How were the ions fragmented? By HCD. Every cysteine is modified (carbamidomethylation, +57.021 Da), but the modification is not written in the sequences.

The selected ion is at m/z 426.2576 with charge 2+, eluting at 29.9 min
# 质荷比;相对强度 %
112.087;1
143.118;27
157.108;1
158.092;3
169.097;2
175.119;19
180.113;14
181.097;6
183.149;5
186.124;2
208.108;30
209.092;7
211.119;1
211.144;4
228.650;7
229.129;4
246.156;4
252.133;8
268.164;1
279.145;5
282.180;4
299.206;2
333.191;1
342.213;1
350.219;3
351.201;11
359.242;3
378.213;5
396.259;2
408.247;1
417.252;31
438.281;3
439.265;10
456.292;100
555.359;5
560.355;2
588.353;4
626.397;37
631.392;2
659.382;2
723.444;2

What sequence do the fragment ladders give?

Since the precursor at m/z 426.2576 has charge 2+, its neutral mass is 850.501 Da.

Starting from water plus a proton (19.018), the y series reads from the C-terminus:
y1 175.119: +156.101 = R
y2 246.156: +71.037 = A
y3 359.242: +113.086 = L/I
y4 456.292: +97.050 = P
y5 555.359: +99.067 = V
y6 626.397: +71.038 = A
y7 723.444: +97.047 = P
MH+ exceeds the last y ion by 128.06, corresponding to Q

Matched to QPAVPLAR, 850.502 Da calc. Telling L from I takes more than these masses.

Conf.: secure
Fragment ions: 112.087 = R-NH3 immonium | 157.108 = y1-H2O | 158.092 = y1-NH3 | 169.097 = internal PA | 175.119 = y1 | 183.149 = internal PL-CO | 208.108 = b2-H2O | 209.092 = b2-NH3 | 211.144 = internal PL | 228.650 = y4²⁺ | 229.129 = y2-NH3 | 246.156 = y2 | 268.164 = internal PAV | 279.145 = b3-H2O | 282.180 = internal PLA | 342.213 = y3-NH3 | 359.242 = y3 | 378.213 = b4-H2O | 417.252 = parent-H2O²⁺ | 438.281 = y4-H2O | 439.265 = y4-NH3 | 456.292 = y4 | 555.359 = y5 | 588.353 = b6-H2O | 626.397 = y6 | 659.382 = b7-H2O | 723.444 = y7